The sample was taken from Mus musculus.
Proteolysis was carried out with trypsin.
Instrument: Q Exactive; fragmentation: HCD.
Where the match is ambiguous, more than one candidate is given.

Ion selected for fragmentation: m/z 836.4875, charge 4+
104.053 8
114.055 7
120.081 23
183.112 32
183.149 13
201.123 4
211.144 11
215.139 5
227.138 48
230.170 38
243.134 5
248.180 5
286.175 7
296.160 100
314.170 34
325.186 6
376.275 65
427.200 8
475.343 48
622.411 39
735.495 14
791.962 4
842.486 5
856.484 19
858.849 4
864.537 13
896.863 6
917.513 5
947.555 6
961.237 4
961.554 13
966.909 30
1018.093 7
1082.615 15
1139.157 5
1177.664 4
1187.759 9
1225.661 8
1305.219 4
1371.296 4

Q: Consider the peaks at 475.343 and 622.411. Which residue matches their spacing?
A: The spacing of 147.068 matches phenylalanine (F), whose residue mass is 147.068.

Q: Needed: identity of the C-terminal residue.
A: It is lysine (K).

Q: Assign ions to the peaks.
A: 104.053 imm(M), 114.055 b1, 120.081 imm(F), 183.112 LS-H2O internal, 183.149 PL-CO internal, 201.123 LS internal, 211.144 PL internal, 215.139 IE-CO internal, 227.138 b2, 230.170 whole tag, 243.134 IE internal, 286.175 a3, 296.160 b3-H2O, 314.170 b3, 325.186 PLN internal, 376.275 y1, 427.200 b4-H2O, 475.343 y2, 622.411 y3, 735.495 y4, 858.849 y16 3+, 864.537 y5, 896.863 y17 3+, 966.909 y19 3+, 1187.759 y8

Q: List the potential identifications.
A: {"(+42.01)-ALSMPLNGLK(+229.16)EEDK(+229.16)EPLIELFVK(+229.16)": 0.99}